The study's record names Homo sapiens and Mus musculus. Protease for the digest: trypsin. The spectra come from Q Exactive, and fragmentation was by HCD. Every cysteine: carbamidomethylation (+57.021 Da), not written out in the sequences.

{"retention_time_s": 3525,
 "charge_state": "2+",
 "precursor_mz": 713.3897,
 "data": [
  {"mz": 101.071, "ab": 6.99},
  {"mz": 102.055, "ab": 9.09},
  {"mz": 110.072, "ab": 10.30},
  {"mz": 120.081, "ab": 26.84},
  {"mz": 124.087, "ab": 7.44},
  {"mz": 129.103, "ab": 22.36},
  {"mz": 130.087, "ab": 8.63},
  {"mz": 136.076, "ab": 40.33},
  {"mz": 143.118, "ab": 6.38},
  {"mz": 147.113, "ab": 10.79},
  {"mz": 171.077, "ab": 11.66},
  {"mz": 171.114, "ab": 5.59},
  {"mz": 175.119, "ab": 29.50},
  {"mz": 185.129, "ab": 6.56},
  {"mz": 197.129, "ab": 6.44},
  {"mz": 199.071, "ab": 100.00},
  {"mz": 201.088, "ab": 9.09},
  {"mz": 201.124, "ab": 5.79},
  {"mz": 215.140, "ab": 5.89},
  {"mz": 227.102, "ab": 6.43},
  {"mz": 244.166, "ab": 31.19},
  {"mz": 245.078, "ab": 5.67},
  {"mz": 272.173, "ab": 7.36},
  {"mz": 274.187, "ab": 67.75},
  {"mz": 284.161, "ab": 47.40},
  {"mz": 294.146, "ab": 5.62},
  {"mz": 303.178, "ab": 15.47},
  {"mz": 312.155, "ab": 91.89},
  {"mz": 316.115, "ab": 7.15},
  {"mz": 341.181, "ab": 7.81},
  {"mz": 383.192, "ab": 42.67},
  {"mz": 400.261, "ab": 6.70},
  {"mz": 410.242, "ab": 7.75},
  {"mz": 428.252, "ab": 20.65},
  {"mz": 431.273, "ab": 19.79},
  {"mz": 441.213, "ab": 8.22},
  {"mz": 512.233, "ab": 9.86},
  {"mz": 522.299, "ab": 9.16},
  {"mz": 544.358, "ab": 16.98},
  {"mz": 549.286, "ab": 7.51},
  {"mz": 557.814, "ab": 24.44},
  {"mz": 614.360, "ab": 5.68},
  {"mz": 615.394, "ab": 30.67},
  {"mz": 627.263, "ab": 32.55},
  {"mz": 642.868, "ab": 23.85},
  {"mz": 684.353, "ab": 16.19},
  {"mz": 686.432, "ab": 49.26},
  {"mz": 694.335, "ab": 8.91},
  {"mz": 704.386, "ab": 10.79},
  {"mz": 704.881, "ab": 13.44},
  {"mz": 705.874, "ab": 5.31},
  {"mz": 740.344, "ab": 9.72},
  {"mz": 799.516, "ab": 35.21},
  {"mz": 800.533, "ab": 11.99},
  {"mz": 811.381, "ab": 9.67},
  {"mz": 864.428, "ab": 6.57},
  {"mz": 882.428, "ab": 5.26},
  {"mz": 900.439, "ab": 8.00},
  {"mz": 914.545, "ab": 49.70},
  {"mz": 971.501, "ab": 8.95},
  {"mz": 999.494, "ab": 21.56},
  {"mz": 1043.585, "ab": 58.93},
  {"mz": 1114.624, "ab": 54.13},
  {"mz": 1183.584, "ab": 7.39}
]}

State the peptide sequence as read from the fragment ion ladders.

Neutral mass 1424.765 Da (precursor m/z 713.3897, 2+).

y ladder, starting at 19.018 for water plus a proton, read from the C-terminus:
y1 175.119: +156.101 = R
y2 303.178: +128.059 = Q
y3 431.273: +128.095 = K
y4 544.358: +113.085 = L/I
y5 615.394: +71.036 = A
y6 686.432: +71.038 = A
y7 799.516: +113.084 = L/I
y8 914.545: +115.029 = D
y9 1043.585: +129.040 = E
y10 1114.624: +71.039 = A
Interval from the last y ion to the full peptide (MH+): 311.15 = a gap (residues unknown)

b series, read from the N-terminus, beginning at a proton (1.007):
b 199.071: +198.064 = a gap (residues unknown)
b 312.155: +113.084 = L/I
b 383.192: +71.037 = A
b 512.233: +129.041 = E
b 627.263: +115.030 = D
b 740.344: +113.081 = L/I
b 811.381: +71.037 = A
b 882.428: +71.047 = A

Combined: (198.064 Da)LAEDLAALKQR. These steps give only the mass of each gap. I and L are not distinguished.

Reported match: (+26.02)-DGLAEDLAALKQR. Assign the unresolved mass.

198.064: (+26.02)-DG, 198.064 by calculation
Its calculated mass is 1424.762 Da, and the precursor gives 1424.765.

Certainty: 90%
Ions assigned:
imm(Q) 101.07
imm(E) 102.06
GL-CO internal 143.12
a2 171.08
GL internal 171.11
y1 175.12
LA internal 185.13
b2 199.07
AE internal 201.09
ED internal 245.08
a3 284.16
b3-H2O 294.15
y2 303.18
b3 312.16
AED internal 316.12
b4 383.19
y7^2 400.26
y3 431.27
b5 512.23
y9^2 522.30
y4 544.36
y10^2 557.81
y11^2 614.36
y5 615.39
b6 627.26
y12^2 642.87
y6 686.43
p-H2O^2 704.39
p-NH3^2 704.88
b7 740.34
y7 799.52
b8 811.38
b9 882.43
y8 914.55
y9 1043.59
y10 1114.62